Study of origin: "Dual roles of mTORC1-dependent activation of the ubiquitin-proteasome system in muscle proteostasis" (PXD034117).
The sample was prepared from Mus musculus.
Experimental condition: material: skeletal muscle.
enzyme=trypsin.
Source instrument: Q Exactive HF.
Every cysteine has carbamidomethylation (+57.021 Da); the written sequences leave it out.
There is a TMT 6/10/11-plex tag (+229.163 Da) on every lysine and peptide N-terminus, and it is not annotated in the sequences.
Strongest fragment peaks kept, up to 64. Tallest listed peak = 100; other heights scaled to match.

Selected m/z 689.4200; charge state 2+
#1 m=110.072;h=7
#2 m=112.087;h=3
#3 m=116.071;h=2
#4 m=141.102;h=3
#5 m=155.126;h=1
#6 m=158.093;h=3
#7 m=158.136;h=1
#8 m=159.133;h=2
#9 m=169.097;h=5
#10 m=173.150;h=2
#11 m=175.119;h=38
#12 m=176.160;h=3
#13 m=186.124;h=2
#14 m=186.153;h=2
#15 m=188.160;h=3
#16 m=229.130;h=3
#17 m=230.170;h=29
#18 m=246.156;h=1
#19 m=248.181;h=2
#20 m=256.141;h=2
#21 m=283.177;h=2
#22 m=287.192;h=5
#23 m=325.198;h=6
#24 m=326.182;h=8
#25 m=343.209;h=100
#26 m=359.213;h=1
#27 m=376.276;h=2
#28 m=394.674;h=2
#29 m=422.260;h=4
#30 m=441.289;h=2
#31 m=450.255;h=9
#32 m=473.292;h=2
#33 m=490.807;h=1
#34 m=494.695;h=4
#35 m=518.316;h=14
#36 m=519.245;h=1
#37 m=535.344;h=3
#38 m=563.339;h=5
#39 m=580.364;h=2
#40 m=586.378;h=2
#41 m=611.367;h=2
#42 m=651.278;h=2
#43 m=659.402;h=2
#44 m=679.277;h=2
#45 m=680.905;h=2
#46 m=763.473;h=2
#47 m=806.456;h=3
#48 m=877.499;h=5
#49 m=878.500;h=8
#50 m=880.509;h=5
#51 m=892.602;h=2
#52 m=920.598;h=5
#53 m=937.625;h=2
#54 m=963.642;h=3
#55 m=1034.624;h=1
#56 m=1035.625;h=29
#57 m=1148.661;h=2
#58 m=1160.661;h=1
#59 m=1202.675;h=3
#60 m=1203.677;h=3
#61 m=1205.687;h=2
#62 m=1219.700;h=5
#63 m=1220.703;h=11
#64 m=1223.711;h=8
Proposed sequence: GYLKDPAR
Match probability: 99%
Modified residues: only the fixed ones
Precursor error: +5.3 ppm
Intensity explained: 70%
Protein's organism: Mus musculus
Precursor neutral mass: 1376.825 Da
Residues the ladder does not order: none
Assignments: y1 = 175.119, y2 = 246.156, y3 = 343.209, b1 = 287.192, b2 = 450.255, b3 = 563.339, b4 = 920.598, b5 = 1035.625, b5 2+ = 518.316, y1-NH3 = 158.093, y2-NH3 = 229.130, y3-H2O = 325.198, y3-NH3 = 326.182, a2 = 422.260, a3 = 535.344, a4 = 892.602, precursor-NH3 2+ = 680.905, int(PA-CO) = 141.102, int(PA) = 169.097, int(KD) = 473.292, int(LKD) = 586.378, immonium R-NH3 = 112.087, cleaved tag = 230.170